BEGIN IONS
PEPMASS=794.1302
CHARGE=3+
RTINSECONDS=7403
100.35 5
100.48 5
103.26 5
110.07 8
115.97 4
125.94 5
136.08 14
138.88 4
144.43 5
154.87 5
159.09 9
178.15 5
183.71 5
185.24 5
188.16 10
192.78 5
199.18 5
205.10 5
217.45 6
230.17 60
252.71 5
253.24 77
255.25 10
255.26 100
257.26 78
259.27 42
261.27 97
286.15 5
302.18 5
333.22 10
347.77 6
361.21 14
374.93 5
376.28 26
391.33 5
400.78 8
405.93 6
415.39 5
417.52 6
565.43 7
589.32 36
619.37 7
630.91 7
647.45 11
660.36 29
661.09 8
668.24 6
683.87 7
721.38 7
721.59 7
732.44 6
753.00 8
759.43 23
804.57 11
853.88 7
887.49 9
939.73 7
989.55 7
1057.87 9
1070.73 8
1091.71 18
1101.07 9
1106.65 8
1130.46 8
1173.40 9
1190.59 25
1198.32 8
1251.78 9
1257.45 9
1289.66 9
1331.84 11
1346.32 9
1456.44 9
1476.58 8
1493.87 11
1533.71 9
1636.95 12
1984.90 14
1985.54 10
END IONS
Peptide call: (tmt)-MIDAVQTSDVTSVAK(tmt)K(tmt)
Confidence: very strong
Modifications: a TMT 6/10/11-plex tag on the N-terminus, a TMT 6/10/11-plex tag on K15 and a TMT 6/10/11-plex tag on K16
Chemical formula: C95[13C]12H185N22[15N]3O32S
Calculated mass: 2379.3652 Da
Mass error: +1.5 ppm
Bonds covered: 9 of 15
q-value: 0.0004
Observed mass: 2379.369 Da
Order not fixed by the main ion series: I2-D3, T7-D9, T11-V13, A14-K15
What each peak is: 376.28 -> y1 | 804.57 -> y3 | 1091.71 -> y6 | 361.21 -> b1 | 589.32 -> b3 | 660.36 -> b4 | 759.43 -> b5 | 887.49 -> b6 | 1190.59 -> b9 | 1289.66 -> b10 | 333.22 -> a1 | 230.17 -> tag ion

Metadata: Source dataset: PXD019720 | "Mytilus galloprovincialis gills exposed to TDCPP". The biological source of the sample is Mytilus galloprovincialis. Mediterranean mussels were exposed for 7 and 28 days to seawater (control), an acetone solvent control, or 10 µg/L of the flame retardant TDCPP, and their gill proteomes were compared. Gill protein pools from the six treatments were labelled with TMT 6-plex, with one pool per treatment in each of three multiplexed experiments. Each experiment was split into eight high-pH reversed-phase fractions. Sample details: run type: fraction series; material: gills; mixed conditions: control, solvent control (acetone) and TDCPP 10 µg/L at 7 and 28 days; extract: high pH reversed-phase peptide fraction; fraction: fraction 6. The digestion used trypsin. What were the spectra measured on? LTQ Orbitrap Elite.